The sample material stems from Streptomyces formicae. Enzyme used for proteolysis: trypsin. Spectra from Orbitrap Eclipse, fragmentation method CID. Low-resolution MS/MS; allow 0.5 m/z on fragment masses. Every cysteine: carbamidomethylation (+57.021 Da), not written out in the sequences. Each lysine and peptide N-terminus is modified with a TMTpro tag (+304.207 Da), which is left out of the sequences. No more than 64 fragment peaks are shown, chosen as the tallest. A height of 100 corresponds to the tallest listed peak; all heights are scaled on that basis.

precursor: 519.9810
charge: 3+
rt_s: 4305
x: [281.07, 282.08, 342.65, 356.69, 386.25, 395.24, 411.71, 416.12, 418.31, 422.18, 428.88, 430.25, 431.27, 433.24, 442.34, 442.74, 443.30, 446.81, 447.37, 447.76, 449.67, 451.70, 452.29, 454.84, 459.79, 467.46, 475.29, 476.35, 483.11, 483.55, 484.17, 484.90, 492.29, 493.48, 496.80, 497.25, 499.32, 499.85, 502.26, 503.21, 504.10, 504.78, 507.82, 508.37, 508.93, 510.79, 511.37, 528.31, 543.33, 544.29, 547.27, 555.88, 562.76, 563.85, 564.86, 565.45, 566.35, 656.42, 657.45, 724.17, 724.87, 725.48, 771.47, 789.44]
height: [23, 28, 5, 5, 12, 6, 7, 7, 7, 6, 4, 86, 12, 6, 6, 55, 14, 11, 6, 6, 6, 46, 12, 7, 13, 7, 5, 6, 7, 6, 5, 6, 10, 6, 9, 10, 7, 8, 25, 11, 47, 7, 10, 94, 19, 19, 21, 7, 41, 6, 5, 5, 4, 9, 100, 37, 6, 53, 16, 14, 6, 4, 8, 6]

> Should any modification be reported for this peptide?
The answer is no.

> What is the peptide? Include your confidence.
QPTASILLPTGR
How sure: secure, 99%
Other contenders: none

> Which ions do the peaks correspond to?
y_4 = 430.25, y_5 = 543.33, y_6 = 656.42, y_8^2 = 428.88, b_1 = 433.24, b_5 = 789.44, b_6^2 = 451.70, b_7^2 = 508.37, b_8^2 = 564.86, b_5-H2O = 771.47, b_6-H2O^2 = 442.74, a_2 = 502.26, y_4 isotope = 431.27, y_5 isotope = 544.29, y_6 isotope = 657.45

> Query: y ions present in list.
y4, y5, y6 and y8.

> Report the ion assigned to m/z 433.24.
The peak at m/z 433.24 belongs to b_1, i.e. the first residue (Q), charge 1+.

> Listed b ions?
b1, b5, b6, b7 and b8.

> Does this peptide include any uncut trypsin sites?
Zero missed sites.